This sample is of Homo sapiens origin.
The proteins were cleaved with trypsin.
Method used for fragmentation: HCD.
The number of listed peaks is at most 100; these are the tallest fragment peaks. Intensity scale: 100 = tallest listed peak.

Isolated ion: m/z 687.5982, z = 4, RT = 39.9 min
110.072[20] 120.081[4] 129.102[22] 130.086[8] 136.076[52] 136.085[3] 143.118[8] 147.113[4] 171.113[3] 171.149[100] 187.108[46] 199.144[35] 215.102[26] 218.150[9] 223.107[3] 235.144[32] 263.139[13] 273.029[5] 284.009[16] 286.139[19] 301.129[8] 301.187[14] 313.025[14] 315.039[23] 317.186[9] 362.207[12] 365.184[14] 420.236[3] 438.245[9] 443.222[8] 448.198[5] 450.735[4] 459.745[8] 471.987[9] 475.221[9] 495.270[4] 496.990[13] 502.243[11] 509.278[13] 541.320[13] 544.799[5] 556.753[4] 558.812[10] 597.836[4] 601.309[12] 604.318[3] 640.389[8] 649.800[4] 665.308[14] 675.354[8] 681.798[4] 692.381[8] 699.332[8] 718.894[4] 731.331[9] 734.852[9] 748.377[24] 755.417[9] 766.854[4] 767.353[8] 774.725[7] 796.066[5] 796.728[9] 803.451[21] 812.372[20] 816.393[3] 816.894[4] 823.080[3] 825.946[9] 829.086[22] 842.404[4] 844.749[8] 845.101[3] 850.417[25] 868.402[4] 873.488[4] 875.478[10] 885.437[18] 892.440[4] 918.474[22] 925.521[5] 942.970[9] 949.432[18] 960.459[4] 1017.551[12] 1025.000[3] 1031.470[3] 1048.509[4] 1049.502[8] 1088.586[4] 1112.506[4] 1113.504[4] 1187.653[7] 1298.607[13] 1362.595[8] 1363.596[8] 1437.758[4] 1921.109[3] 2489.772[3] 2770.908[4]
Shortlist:
1) VVYVARNAKDVAVSYYHFYHM(ox)AK [very high, 99%]
Elemental formula: C128H187N33O33S
Mass error: -1.9 ppm
Explained intensity: 51%
Bond coverage: 15 of 22
Order taken from the database: V4-A8, K9-D10, S14-Y15
Fragment ions:
147.113 → y1
218.150 → y2
365.184 → y3
502.243 → y4
665.308 → y5
812.372 → y6
949.432 → y7
475.221 → y7^2+
1112.506 → y8
556.753 → y8^2+
1362.595 → y10
681.798 → y10^2+
731.331 → y11^2+
766.854 → y12^2+
816.393 → y13^2+
796.066 → y20^3+
850.417 → y21^3+
199.144 → b2
362.207 → b3
873.488 → b8
558.812 → b10^2+
129.102 → y1-H2O
130.086 → y1-NH3
301.187 → y3-CH4SO
438.245 → y4-CH4SO
601.309 → y5-CH4SO
748.377 → y6-CH4SO
885.437 → y7-CH4SO
443.222 → y7-CH4SO^2+
649.800 → y10-CH4SO^2+
699.332 → y11-CH4SO^2+
734.852 → y12-CH4SO^2+
171.149 → a2
286.139 → DVA internal
448.198 → YHF internal
110.072 → immonium H
120.081 → immonium F
136.076 → immonium Y
816.894 → y13^2+ isotope
1113.504 → y8 isotope
1363.596 → y10 isotope